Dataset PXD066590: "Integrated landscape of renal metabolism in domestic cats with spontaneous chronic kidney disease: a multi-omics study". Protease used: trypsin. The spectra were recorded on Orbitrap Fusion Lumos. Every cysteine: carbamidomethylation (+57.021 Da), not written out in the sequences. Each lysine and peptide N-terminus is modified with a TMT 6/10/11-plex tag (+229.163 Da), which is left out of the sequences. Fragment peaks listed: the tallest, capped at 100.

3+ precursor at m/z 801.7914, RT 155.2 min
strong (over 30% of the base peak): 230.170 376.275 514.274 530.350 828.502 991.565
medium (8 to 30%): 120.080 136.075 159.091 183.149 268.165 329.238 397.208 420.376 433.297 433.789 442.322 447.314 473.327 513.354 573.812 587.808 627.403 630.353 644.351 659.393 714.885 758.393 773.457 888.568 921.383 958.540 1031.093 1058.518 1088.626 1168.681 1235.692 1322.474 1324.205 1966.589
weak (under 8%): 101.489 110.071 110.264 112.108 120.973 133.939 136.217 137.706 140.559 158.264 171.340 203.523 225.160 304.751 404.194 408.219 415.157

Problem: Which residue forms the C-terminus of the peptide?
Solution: It is lysine (K).

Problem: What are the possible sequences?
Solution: VILGTDYPFPLGELEPGK
Estimated confidence: 99%

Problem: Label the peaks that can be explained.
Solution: 376.275 y1 | 433.297 y2 | 530.350 y3 | 659.393 y4 | 958.540 y7 | 1168.681 y9 | 329.238 b1 | 442.322 b2 | 828.502 b6 | 991.565 b7 | 1088.626 b8 | 1235.692 b9 | 268.165 PLG internal | 397.208 PLGE internal | 120.080 imm. F | 136.075 imm. Y | 230.170 cleaved tag

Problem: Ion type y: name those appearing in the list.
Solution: y1, y2, y3, y4, y7 and y9.